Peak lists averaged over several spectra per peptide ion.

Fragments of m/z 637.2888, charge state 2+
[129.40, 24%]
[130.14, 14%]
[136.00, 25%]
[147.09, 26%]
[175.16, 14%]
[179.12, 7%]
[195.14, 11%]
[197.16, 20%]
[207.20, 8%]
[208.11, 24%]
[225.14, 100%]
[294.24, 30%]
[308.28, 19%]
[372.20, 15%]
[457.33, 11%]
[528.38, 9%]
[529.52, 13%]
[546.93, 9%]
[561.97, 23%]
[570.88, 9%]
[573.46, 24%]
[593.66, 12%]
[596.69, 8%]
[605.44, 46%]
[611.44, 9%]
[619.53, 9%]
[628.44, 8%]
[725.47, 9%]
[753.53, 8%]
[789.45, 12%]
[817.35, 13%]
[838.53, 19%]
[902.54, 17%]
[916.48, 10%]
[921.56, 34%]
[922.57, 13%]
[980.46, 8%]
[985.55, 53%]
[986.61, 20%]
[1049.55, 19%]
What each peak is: [(147.09, "y1"), (294.24, "y2"), (457.33, "y3"), (528.38, "y4"), (789.45, "y6"), (902.54, "y7"), (1049.55, "y8"), (225.14, "b2"), (372.20, "b3"), (817.35, "b7"), (980.46, "b8"), (130.14, "y1-NH3"), (207.20, "b2-H2O"), (197.16, "a2"), (628.44, "precursor-H2O(2+)"), (136.00, "immonium Y")]
Rank 1: SHM[Oxidation]LNM[Oxidation]AYFK, 99%
Modifications: oxidation on M3 and oxidation on M6 | Calculated monoisotopic mass: 1272.5631 Da | Matched intensity: 44% | Stretches of unproven order: S1-H2, N5-M6

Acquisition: Species: Zea mays. Fragment ions were generated by HCD. Fragment masses are of low resolution, good to about 0.5 m/z.